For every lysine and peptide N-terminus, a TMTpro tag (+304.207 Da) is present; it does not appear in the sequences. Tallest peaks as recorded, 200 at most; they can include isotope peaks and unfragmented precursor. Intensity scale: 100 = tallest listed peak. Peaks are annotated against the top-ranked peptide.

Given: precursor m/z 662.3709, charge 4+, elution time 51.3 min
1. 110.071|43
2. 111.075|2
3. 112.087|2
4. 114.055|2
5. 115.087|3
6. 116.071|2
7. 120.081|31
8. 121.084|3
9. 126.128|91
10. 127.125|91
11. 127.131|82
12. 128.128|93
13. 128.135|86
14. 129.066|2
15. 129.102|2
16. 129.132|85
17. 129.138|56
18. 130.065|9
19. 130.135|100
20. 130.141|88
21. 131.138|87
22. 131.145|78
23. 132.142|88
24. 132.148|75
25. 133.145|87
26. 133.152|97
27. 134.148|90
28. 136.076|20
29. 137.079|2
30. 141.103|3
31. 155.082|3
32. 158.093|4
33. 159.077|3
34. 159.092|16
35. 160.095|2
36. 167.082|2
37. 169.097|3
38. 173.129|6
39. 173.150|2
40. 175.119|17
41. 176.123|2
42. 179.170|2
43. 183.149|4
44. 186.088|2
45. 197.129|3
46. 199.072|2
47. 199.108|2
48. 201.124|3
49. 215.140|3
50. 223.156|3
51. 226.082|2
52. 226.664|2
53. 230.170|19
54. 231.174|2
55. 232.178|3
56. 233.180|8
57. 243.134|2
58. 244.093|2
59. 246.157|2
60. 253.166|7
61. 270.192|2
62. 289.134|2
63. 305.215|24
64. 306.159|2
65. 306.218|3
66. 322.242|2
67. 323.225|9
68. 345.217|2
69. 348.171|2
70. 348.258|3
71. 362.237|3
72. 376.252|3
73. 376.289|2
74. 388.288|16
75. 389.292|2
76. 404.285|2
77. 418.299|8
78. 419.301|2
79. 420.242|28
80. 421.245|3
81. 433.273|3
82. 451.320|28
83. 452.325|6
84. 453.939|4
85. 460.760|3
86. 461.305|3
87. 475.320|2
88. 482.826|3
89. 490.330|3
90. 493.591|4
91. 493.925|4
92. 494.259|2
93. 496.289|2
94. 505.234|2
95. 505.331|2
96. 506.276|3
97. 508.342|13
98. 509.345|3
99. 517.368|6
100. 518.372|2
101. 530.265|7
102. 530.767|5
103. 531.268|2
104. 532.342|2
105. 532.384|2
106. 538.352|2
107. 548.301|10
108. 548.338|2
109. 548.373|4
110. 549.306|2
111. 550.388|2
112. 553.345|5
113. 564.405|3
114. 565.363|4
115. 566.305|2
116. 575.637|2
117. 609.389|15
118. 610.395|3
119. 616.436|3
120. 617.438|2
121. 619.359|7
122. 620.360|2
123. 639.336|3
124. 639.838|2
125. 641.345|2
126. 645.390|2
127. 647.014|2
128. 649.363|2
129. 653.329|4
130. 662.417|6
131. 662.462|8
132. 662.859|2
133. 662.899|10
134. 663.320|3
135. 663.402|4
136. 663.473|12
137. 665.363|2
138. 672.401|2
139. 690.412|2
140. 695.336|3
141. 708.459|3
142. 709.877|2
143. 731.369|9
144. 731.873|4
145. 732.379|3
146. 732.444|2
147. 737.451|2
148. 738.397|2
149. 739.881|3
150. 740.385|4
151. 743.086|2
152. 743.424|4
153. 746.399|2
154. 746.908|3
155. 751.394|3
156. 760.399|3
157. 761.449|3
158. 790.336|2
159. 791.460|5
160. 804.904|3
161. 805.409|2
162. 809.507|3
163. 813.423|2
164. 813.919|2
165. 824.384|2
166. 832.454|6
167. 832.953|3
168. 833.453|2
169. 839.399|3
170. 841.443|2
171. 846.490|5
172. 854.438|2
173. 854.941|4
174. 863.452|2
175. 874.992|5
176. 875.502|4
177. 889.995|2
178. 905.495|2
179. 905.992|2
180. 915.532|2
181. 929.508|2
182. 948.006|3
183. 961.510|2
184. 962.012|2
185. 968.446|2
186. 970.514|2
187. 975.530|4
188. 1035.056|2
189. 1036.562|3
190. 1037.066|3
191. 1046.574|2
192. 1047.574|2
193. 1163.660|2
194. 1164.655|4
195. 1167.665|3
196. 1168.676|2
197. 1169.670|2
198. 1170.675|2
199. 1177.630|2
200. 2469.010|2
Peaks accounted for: 112.087 imm. R-NH3, 120.081 imm. F, 121.084 imm. F isotope, 126.128 tag reporter, 127.125 tag reporter, 127.131 tag reporter, 128.128 tag reporter, 128.135 tag reporter, 129.132 tag reporter, 129.138 tag reporter, 130.135 tag reporter, 130.141 tag reporter, 131.138 tag reporter, 131.145 tag reporter, 132.142 tag reporter, 132.148 tag reporter, 133.145 tag reporter, 133.152 tag reporter, 134.148 tag reporter, 136.076 imm. Y, 137.079 imm. Y isotope, 305.215 tag ion, 306.218 tag ion isotope, 345.217 b3^2+, 420.242 b1, 421.245 b1 isotope, 451.320 y1, 452.325 y1 isotope, 490.330 y2-H2O, 493.591 b9^3+, 493.925 b9^3+ isotope, 494.259 b9^3+ 2nd isotope, 496.289 IRPE internal, 505.331 a2, 508.342 y2, 509.345 y2 isotope, 575.637 b11^3+, 609.389 y3, 610.395 y3 isotope, 647.014 b13^3+, 672.401 b3-NH3, 708.459 y4, 731.369 b9-NH3^2+, 731.873 b9-NH3^2+ isotope, 732.379 b9-NH3^2+ 2nd isotope, 739.881 b9^2+, 740.385 b9^2+ isotope, 743.086 y16^3+, 743.424 y16^3+ isotope, 790.336 PEYRED internal, 804.904 b10-NH3^2+, 805.409 b10-NH3^2+ isotope, 809.507 y5, 813.423 b10^2+, 813.919 b10^2+ isotope, 854.438 b11-NH3^2+, 854.941 b11-NH3^2+ isotope, 961.510 b13-NH3^2+, 962.012 b13-NH3^2+ isotope
Call: DIRPEYREDFVLTVTGK (0.99)
Modified residues: only the fixed ones | Elemental formula: C107[13C]14H194N26[15N]4O35 | Share of listed intensity explained: 75% | Backbone bonds with an ion: 10 of 16 | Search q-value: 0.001 | Protein's organism: Homo sapiens | Order not shown by the fragments: I2-R3, P4-D9

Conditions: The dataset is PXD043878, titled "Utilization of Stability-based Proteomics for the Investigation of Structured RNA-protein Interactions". The sample derives from Homo sapiens. Conditions of this sample: strain: LNCaP; material: nuclear lysate. Protein cleavage by trypsin. Setup: Orbitrap Exploris 480, HCD.